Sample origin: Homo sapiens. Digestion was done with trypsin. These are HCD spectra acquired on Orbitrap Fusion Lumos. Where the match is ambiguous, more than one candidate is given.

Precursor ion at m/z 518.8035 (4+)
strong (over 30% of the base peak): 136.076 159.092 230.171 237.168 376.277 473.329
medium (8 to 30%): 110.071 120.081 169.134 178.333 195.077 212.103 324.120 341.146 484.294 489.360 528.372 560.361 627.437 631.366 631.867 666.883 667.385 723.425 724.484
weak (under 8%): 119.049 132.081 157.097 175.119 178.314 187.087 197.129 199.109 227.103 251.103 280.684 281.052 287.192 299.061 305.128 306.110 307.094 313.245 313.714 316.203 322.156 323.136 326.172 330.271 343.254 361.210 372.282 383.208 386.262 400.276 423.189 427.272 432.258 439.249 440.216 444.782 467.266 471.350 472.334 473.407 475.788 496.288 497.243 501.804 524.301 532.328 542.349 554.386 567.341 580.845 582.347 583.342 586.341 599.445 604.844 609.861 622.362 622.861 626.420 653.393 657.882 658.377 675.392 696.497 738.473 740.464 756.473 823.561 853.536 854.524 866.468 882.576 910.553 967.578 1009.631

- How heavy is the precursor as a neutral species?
  It comes to 2071.185 Da, via (m/z − 1.00728) × 4.

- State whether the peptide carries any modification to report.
  Yes (a TMT 6/10/11-plex tag on K7 and a TMT 6/10/11-plex tag on K14).

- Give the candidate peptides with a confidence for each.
  NPEVGLK(tmt)PVWYSPK(tmt) (firm, 99%)

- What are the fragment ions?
  136.08 [immonium Y], 157.10 [int VG], 159.09 [immonium W], 169.13 [int PV-CO], 195.08 [b2-NH3], 197.13 [int PV], 199.11 [int PE-CO], 212.10 [b2], 227.10 [int PE], 230.17 [cleaved tag], 237.17 [y2++], 251.10 [int YS], 280.68 [y3++], 323.14 [b3-H2O], 324.12 [b3-NH3], 326.17 [int PEV], 341.15 [b3], 376.28 [y1], 383.21 [int PVW], 423.19 [b4-NH3], 440.22 [b4], 471.35 [int LK(tmt)], 473.33 [y2], 484.29 [b7++], 524.30 [b8-NH3++], 528.37 [int GLK(tmt)], 542.35 [y3-H2O], 554.39 [int K(tmt)PV], 560.36 [y3], 627.44 [int VGLK(tmt)], 653.39 [y13+++], 666.88 [b10-NH3++], 667.39 [b10-NH3++ iso1], 675.39 [b10++], 723.43 [y4], 740.46 [int K(tmt)PVW], 853.54 [int PEVGLK(tmt)], 967.58 [b7]

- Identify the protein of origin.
  Bifunctional glutamate/proline--tRNA ligase (EPRS1, P07814), residues 536 to 549.

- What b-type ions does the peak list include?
  b2, b3, b4, b7 and b10.

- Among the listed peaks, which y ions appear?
  y1, y2, y3, y4 and y13.